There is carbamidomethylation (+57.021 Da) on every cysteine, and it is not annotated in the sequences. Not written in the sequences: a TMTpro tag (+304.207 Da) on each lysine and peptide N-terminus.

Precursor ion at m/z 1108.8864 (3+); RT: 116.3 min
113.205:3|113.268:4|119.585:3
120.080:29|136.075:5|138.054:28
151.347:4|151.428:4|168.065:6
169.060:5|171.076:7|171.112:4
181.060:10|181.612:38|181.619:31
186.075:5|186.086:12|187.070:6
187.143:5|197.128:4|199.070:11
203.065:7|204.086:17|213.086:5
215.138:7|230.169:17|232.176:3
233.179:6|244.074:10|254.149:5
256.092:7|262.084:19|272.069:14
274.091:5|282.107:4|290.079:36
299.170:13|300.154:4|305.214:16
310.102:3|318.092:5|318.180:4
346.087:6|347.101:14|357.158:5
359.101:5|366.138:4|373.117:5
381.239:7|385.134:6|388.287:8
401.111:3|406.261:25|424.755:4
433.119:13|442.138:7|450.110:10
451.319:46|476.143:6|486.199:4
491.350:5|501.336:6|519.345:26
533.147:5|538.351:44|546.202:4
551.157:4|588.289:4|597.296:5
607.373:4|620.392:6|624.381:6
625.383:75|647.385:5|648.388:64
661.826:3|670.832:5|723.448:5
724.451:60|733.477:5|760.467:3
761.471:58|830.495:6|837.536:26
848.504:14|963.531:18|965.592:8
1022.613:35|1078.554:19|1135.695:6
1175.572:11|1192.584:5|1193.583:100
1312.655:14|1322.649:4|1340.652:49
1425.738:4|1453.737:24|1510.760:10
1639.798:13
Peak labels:
120.08: immonium F
169.06: int(GE-H2O)
171.11: int(LG)
186.09: int(GQ)
187.07: int(GE)
187.14: int(TL-CO)
197.13: int(TL-H2O)
203.07: int(SD)
215.14: int(TL)
244.07: int(CT-H2O)
262.08: int(CT)
272.07: int(EC-H2O)
290.08: int(EC)
299.17: int(LGQ)
300.15: int(LGE)
305.21: cleaved tag
318.09: int(SDD)
318.18: int(FLG)
346.09: int(DDD)
347.10: int(GEC)
406.26: b1
433.12: int(SDDD)
450.11: int(CEC)
451.32: y1
476.14: int(GECE)
491.35: a2
501.34: b2-H2O
519.35: b2
538.35: y2
551.16: int(CECT)
607.37: y3-H2O
620.39: a3
625.38: y3
648.39: b3
724.45: y4
733.48: a4
761.47: b4
830.50: b5-H2O
837.54: y5
848.50: b5
963.53: b6
965.59: y6
1022.61: y7
1078.55: b7
1135.70: y8
1175.57: b8-H2O
1193.58: b8
1312.66: a9
1322.65: b9-H2O
1340.65: b9
1425.74: a10
1453.74: b10
1510.76: b11
1639.80: b12
Call: TIELSDDDFLGECECTLGQIVSSK
Estimated confidence: secure, 99%
Modified residues: only the fixed ones | Formula: C129[13C]14H232N30[15N]4O51S2 | Calculated monoisotopic mass: 3323.6398 Da | Precursor mass error: -0.7 ppm | Intensity explained: 76% | Bond coverage: 20 of 23 | Protein: Copine-3 (CPNE3, O75131) | Position in protein: 86-109 | Species: Homo sapiens

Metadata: The sample comes from Homo sapiens. Sample details: strain: RPE1; material: cells; tmt mix: wild type and Cdh1 mutant, barasertib and untreated. The proteins were cleaved with trypsin. Which instrument and fragmentation? Orbitrap Eclipse and HCD.